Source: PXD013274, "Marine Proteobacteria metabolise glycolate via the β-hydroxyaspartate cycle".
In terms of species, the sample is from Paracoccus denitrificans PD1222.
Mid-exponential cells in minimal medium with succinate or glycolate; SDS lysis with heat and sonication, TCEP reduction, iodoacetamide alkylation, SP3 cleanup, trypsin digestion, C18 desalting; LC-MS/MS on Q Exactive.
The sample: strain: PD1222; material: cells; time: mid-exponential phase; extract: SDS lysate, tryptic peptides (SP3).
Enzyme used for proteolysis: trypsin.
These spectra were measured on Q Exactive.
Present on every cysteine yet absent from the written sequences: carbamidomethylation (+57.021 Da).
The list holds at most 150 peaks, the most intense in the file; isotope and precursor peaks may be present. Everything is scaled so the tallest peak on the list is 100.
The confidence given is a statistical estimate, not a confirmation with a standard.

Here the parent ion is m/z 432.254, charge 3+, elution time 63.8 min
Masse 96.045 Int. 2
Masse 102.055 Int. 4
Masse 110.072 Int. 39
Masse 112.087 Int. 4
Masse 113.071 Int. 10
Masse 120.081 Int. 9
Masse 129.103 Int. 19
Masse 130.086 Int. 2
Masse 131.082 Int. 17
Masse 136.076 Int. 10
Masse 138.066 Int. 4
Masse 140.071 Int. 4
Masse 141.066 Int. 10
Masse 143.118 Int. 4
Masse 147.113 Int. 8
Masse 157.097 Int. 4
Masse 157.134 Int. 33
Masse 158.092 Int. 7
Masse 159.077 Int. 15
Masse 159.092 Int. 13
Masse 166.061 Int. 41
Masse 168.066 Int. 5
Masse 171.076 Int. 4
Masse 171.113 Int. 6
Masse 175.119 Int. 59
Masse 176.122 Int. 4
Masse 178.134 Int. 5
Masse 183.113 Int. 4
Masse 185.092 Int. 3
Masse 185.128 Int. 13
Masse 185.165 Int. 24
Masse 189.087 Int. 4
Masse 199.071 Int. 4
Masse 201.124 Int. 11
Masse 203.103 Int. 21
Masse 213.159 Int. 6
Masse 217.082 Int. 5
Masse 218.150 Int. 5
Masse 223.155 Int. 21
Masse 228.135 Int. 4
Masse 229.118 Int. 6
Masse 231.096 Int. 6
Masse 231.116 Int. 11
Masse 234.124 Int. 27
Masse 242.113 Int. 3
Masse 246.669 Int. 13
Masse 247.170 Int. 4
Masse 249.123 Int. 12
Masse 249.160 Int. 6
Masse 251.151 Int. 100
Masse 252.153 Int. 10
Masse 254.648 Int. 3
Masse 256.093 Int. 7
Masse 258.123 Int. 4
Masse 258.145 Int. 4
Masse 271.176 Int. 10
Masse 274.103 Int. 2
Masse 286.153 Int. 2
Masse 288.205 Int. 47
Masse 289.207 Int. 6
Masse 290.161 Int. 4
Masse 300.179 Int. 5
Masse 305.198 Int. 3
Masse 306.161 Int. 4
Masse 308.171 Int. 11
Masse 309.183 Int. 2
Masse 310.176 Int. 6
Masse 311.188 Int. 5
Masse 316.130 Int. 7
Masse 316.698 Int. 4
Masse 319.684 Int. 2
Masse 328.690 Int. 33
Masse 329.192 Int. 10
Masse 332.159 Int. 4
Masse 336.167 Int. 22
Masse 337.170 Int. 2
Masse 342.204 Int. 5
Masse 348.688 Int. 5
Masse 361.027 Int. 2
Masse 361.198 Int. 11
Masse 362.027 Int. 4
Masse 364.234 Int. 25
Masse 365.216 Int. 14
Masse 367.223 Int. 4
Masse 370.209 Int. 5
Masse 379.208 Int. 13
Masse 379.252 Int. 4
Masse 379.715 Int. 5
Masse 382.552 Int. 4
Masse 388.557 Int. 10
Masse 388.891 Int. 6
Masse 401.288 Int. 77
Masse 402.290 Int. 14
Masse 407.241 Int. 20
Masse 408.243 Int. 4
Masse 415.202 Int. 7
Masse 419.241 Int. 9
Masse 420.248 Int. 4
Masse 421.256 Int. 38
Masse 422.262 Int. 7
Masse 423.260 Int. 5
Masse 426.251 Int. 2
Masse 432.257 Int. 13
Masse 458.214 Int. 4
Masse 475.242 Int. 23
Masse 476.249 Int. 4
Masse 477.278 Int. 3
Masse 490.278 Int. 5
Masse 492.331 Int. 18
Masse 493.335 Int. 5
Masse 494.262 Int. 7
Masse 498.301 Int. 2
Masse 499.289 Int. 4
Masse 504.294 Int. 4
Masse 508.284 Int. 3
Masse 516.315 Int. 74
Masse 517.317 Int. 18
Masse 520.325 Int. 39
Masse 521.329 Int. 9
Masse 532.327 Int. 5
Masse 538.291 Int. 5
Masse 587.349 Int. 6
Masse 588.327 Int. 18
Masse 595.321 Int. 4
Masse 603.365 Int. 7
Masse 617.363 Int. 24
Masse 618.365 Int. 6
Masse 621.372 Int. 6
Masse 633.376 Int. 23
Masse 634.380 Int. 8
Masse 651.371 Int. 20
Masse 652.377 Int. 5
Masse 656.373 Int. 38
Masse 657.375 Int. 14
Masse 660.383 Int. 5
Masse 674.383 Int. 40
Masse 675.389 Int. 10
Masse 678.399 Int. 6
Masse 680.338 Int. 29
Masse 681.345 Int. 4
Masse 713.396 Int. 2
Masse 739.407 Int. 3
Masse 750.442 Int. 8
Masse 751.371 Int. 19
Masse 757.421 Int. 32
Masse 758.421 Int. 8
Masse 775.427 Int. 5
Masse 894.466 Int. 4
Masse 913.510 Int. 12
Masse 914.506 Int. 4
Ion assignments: y1 (175.119); y2 (288.205); y3 (401.288); y4 (516.315); y5 (617.363); y5++ (309.183); y6 (674.383); y7 (775.427); b2 (251.151); b3 (364.234); b4 (421.256); b5 (520.325); b6 (621.372); b6++ (311.188); b7 (678.399); b9 (894.466); y1-NH3 (158.092); y2-NH3 (271.176); y4-H2O (498.301); y4-NH3 (499.289); y5-H2O++ (300.179); y6-H2O (656.373); y6-H2O++ (328.690); y7-H2O (757.421); y9-H2O (913.510); b6-H2O (603.365); b7-H2O (660.383); a2 (223.155); a5 (492.331); parent-H2O+++ (426.251); parent+++ (432.257); int GV-CO (129.103); int TG-CO (131.082); int TG-H2O (141.066); int LG-CO (143.118); int GV (157.097); int TG (159.077); int LG (171.113); int VT-H2O (183.113); int TD-CO (189.087); int TD-H2O (199.071); int VT (201.124); int TD (217.082); int DL (229.118); int GTD-H2O (256.093); int GVT (258.145); int GTD (274.103); int HLG (308.171); int DLI (342.204); int HLGV (407.241); imm(H) (110.072); imm(R-NH3) (112.087); y1 iso1 (176.122); b2 iso1 (252.153); y2 iso1 (289.207); y6-H2O++ iso1 (329.192); y3 iso1 (402.290); int HLGV iso1 (408.243); b4 iso1 (422.262); a5 iso1 (493.335); y4 iso1 (517.317); b5 iso1 (521.329); y5 iso1 (618.365); y6-H2O iso1 (657.375); y6 iso1 (675.389); y7-H2O iso1 (758.421); y9-H2O iso1 (914.506)
Putative peptide: IHLGVTGTDLIR (99%)
Modifications: none | Elemental formula: C57H99N17O17 | Monoisotopic mass: 1293.7405 Da | Bond coverage: 10 of 11 | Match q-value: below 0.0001 | Protein's organism: Paracoccus denitrificans | Observed mass: 1293.740 Da | Stretches of unproven order: I1-H2
Probably co-isolated: IVLDLYK (2+, m/z 432.27): y1 (147.113); b2 (213.159); y2 (310.176); y3 (423.260); y4 (538.291); y5 (651.371); y6 (750.442)